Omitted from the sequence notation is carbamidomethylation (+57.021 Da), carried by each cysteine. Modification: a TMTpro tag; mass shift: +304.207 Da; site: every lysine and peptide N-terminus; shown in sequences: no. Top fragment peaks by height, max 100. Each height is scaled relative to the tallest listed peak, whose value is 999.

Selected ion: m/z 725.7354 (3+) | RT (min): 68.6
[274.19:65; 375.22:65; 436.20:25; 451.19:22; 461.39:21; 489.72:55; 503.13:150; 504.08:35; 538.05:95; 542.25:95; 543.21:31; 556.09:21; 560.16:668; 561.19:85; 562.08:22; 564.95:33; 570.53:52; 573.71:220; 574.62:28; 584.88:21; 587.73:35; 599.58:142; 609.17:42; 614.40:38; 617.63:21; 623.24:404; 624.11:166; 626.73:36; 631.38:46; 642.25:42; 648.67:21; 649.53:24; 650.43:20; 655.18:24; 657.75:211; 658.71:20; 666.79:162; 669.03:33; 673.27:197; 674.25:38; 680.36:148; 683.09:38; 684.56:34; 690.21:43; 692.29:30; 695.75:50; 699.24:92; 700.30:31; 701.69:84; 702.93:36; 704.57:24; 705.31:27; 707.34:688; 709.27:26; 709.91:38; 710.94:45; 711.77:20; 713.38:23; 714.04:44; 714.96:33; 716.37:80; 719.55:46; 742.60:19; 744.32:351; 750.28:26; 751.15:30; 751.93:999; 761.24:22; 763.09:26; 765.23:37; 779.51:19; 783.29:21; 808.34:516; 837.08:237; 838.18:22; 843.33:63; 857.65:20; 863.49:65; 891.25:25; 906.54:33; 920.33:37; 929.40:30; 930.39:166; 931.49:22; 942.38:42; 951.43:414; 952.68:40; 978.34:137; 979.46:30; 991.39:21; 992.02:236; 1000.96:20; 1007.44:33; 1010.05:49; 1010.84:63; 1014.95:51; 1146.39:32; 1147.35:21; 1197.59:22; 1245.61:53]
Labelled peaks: {"503.13": "y4", "560.16": "y5 +G", "673.27": "y6 +L", "744.32": "y7 +A", "843.33": "y8 +V", "930.39": "y9 +S", "1197.59": "y12 +PAV", "599.58": "y12++", "863.49": "b5", "978.34": "b6 +D", "1146.39": "b8 +PA", "573.71": "b8++", "1245.61": "b9 +V", "623.24": "b9++", "666.79": "b10++ +S", "751.93": "b12++ +VA", "808.34": "b13++ +L", "837.08": "b14++ +G", "951.43": "b16++ +QT", "657.75": "b10-H2O++", "992.02": "b17-H2O++", "707.34": "b11-H2O++ or a4", "504.08": "y4 13C", "561.19": "y5 13C", "674.25": "y6 13C", "931.49": "y9 13C", "979.46": "b6 13C", "1147.35": "b8 13C"}
Candidates: {"SELTQDPAVSVALGQTVR": 0.99}
Monoisotopic mass: 2174.1868 Da
Share of listed intensity explained: 69%
Cleavages seen: 10 of 17
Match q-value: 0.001

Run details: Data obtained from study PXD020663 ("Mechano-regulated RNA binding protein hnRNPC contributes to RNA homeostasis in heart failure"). Sample organism: Homo sapiens. Digestion protease: trypsin. For these measurements the instrument was Orbitrap Fusion Lumos and fragmentation was done by CID. MS2 resolution: low (0.5 m/z tolerance).